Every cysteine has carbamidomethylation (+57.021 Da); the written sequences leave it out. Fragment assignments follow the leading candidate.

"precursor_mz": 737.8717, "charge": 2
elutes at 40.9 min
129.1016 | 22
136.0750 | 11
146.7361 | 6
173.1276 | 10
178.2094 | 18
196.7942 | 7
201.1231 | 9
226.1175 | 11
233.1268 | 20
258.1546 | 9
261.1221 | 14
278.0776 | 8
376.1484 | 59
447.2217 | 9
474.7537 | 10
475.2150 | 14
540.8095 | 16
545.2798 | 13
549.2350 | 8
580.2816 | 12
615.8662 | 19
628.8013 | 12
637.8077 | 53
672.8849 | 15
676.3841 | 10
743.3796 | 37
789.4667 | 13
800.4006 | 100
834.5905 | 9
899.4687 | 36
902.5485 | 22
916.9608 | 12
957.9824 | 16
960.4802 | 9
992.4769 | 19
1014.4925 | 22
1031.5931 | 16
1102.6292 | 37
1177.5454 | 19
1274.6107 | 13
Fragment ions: y4 = 545.2798 | y6 = 743.3796 | y7 = 800.4006 | y8 = 899.4687 | y9 = 1014.4925 | y11 = 1274.6107 | y11(2+) = 637.8077 | b2 = 201.1231 | y10-H2O(2+) = 580.2816 | y11-H2O(2+) = 628.8013 | a2 = 173.1276 | internal-PY-CO = 233.1268 | internal-PY = 261.1221 | internal-PYD = 376.1484 | internal-PYDV = 475.2150 | immonium Y = 136.0750
Sequence: VTPYDVGPTPSWR
Confidence in the match: high
Modifications: none
Precursor error: +2.5 ppm
Share of listed intensity explained: 56%
Cleavages seen: 6 of 12
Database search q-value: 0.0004
Protein's organism: Mycolicibacterium smegmatis
Neutral mass: 1473.729 Da
Probably co-isolated: MNKAELIDVLTTK/2 at m/z 738.41, with y6 = 676.3841 | y7 = 789.4667 | y8 = 902.5485 | y9 = 1031.5931 | y10 = 1102.6292

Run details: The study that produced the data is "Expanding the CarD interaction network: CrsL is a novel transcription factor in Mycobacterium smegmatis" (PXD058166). Origin (species): Mycolicibacterium smegmatis. Conditions of this sample: material: cells; genotype: CarD-FLAG; treatment: anhydrotetracycline induction; dose: 1 ng/mL anhydrotetracycline; time: stationary phase (24 h); medium: Middlebrook 7H9 with 0.2% glycerol and 0.05% Tween 80; extract: anti-FLAG immunoprecipitation eluate. For digestion, trypsin was used. Fragment spectra were generated by HCD and measured on Orbitrap Fusion Lumos.